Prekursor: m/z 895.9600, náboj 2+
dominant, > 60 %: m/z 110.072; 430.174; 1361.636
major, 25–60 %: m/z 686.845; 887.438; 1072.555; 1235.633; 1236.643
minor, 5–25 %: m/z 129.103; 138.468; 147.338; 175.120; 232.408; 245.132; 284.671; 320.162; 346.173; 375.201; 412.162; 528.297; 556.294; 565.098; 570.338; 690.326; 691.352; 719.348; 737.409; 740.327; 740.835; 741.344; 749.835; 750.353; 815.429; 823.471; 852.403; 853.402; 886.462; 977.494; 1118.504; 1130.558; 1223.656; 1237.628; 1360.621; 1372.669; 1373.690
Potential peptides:
1. YGVVHYSVANMPGAVAR - 99%
Calculated monoisotopic mass: 1789.8934 Da; Backbone bonds with an ion: 8 of 16; Protein match: Alanine dehydrogenase (DEACI_2540, A0A8S0WGR0); Species: Acididesulfobacillus acetoxydans; Measured neutral mass: 1789.905 Da; Order not shown by the fragments: Y1-V3, S7-V8, N10-M11, P12-A16
Assignments:
  110.072 Imm-H
  175.120 y1
  320.162 b3
  528.297 a5
  556.294 b5
  570.338 y6
  686.845 y13 2+
  719.348 b6
  815.429 y8
  886.462 y9
  887.438 precursor-NH3 2+
  1072.555 y11
  1235.633 y12
  1236.643 y12 iso1
  1372.669 y13

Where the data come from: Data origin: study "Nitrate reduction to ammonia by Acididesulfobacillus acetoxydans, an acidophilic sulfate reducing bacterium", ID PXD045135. Organism: Acididesulfobacillus acetoxydans. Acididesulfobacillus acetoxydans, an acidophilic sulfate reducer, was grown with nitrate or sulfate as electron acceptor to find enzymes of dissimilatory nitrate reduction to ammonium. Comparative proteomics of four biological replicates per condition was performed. The sample: strain: DSM 29876; material: cells; medium: anoxic basal medium with glycerol and yeast extract; time: mid-exponential phase; treatment: nitrate as electron acceptor (20 mM nitrate). Protease: trypsin. Data were collected with HCD fragmentation on Orbitrap Exploris 480.